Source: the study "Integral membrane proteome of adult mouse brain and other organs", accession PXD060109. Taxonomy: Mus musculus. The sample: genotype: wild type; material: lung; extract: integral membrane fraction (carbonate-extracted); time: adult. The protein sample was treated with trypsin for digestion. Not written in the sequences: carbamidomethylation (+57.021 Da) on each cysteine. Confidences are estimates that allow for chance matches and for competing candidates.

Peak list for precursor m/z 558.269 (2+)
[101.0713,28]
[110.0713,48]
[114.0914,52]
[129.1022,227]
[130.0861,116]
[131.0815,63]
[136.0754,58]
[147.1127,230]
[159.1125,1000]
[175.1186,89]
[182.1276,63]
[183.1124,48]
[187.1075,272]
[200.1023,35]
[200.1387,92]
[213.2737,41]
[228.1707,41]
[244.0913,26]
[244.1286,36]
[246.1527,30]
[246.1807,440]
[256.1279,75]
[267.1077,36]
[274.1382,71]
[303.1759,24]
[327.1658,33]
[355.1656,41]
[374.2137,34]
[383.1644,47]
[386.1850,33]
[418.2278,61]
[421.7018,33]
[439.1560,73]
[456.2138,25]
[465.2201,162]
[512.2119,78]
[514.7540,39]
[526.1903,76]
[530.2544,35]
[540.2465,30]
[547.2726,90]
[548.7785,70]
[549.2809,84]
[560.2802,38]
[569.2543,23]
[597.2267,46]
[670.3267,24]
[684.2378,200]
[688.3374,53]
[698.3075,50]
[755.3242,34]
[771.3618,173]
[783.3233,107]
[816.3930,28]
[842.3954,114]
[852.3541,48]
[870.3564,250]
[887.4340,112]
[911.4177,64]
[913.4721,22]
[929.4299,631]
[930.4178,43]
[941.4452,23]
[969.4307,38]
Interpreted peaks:
- y1 +K, 147.11
- y2 +V, 246.18
- y4 +GD, 418.23
- y5 +E, 547.27
- y7 +SH, 771.36
- y7^2+, 386.19
- y8 +A, 842.40
- y8^2+, 421.70
- y9 +S, 929.43
- y9^2+, 465.22
- y10^2+ +V, 514.75
- b2 +SV, 187.11
- b3 +S, 274.14
- b7, 698.31
- b8 +G, 755.32
- b9 +D, 870.36
- b10 +V, 969.43
- y1-18, 129.10
- y1-17, 130.09
- y2-18, 228.17
- y9-18, 911.42
- y9-18^2+, 456.21
- b3-18, 256.13
- b4-18, 327.17
- b9-18, 852.35
- a2, 159.11
- internal HE, 267.11
- internal SASH, 383.16
- internal HEGD, 439.16
- imm. H, 110.07
Possible sequences:
1. SVSASHEGDVK	0.99
PTMs: none
Chemical formula: C45H74N14O19
Neutral mass: 1114.523 Da